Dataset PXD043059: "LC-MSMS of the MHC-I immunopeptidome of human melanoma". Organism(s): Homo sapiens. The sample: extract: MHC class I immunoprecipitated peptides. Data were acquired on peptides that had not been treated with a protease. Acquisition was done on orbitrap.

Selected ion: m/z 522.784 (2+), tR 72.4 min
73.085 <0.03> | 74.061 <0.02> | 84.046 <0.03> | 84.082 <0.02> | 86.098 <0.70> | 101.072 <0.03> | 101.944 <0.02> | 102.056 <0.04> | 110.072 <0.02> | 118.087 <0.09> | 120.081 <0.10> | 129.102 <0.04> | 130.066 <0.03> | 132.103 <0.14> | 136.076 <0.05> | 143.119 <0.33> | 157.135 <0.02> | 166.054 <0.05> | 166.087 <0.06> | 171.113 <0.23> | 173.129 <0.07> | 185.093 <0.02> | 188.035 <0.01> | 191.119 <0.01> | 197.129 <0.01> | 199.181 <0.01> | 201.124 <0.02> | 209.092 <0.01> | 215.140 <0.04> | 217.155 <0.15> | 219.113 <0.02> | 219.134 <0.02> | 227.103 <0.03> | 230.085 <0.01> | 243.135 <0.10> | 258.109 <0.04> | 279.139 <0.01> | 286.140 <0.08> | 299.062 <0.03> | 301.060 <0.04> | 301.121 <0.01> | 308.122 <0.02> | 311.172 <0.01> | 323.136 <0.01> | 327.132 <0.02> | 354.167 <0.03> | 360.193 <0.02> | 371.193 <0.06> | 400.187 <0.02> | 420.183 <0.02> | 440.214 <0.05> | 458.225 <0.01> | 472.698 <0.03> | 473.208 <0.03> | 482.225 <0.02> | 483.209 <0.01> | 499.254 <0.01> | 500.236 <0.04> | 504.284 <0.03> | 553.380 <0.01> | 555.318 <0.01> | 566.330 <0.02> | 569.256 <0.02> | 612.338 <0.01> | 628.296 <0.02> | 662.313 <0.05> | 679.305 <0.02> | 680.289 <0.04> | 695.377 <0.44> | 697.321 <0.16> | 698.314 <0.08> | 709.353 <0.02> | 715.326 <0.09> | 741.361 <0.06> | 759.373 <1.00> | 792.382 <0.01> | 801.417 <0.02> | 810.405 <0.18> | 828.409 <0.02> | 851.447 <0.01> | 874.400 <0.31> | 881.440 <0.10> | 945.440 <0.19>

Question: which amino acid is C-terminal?
That is valine (V).

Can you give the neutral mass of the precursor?
Mass (neutral) 1043.553 Da, computed as (m/z − 1.00728) × 2.

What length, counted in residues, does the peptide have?
Residue count: 9.

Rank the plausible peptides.
QELEQSLVV 0.99

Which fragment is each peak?
immonium E-H2O at 84.046 | immonium L/I at 86.098 | a(1) at 101.072 | immonium E at 102.056 | y(1) at 118.087 | y(2) at 217.155 | b(2) at 258.109 | b(3)-NH3 at 354.167 | b(3) at 371.193 | int LEQS at 458.225 | b(4)-H2O at 482.225 | b(4)-NH3 at 483.209 | b(4) at 500.236 | b(5) at 628.296 | b(6)-H2O at 697.321 | b(6) at 715.326 | b(7)-H2O at 810.405 | b(7) at 828.409

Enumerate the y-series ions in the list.
y1 and y2.

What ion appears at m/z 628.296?
mz=628.296; ion=b(5); description=the first 5 residues (QELEQ), charge 1+